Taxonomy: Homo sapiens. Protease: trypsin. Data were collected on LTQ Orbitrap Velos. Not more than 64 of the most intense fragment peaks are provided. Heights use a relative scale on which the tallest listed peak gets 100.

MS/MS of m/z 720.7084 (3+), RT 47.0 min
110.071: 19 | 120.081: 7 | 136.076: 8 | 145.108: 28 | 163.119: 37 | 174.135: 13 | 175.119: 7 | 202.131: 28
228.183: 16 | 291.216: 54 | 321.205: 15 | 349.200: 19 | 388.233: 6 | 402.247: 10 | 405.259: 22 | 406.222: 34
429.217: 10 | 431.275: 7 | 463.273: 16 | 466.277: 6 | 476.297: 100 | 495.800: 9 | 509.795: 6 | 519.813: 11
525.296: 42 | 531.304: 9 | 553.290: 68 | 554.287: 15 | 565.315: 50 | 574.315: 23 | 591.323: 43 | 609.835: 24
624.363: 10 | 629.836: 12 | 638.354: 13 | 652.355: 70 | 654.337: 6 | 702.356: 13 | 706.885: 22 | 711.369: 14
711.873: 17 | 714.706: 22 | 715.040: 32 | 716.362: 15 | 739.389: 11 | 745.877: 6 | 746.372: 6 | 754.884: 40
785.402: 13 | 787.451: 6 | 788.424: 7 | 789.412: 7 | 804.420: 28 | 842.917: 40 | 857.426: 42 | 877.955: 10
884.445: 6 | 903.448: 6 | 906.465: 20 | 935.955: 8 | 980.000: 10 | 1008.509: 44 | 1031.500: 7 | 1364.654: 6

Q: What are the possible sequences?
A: (+144.10)-GFGFVSYEK(+144.10)HEDANK(+144.10) (99%)

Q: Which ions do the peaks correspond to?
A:
291.22 y(1)
405.26 y(2)
476.30 y(3)
591.32 y(4)
857.43 y(6)
429.22 y(6)++
565.32 y(7)++
629.84 y(8)++
711.37 y(9)++
754.88 y(10)++
804.42 y(11)++
877.96 y(12)++
906.47 y(13)++
980.00 y(14)++
202.13 b(1)
349.20 b(2)
406.22 b(3)
553.29 b(4)
652.36 b(5)
739.39 b(6)
1031.50 b(8)
785.40 b(11)++
842.92 b(12)++
388.23 y(2)-NH3
702.36 y(5)-H2O
745.88 y(10)-H2O++
746.37 y(10)-NH3++
884.45 b(7)-H2O
711.87 b(10)-H2O++
174.14 a(1)
321.21 a(2)
525.30 a(4)
624.36 a(5)
714.71 parent-H2O+++
715.04 parent-NH3+++
402.25 internal EK(+144.10)
654.34 internal K(+144.10)HED
110.07 imm H
120.08 imm F
136.08 imm Y
145.11 intact tag
554.29 b(4) iso1

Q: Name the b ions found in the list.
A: b1, b2, b3, b4, b5, b6, b8, b11 and b12.

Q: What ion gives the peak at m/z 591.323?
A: m/z: 591.323 | Ion: y(4) | Description: the last 4 residues (DANK), charge 1+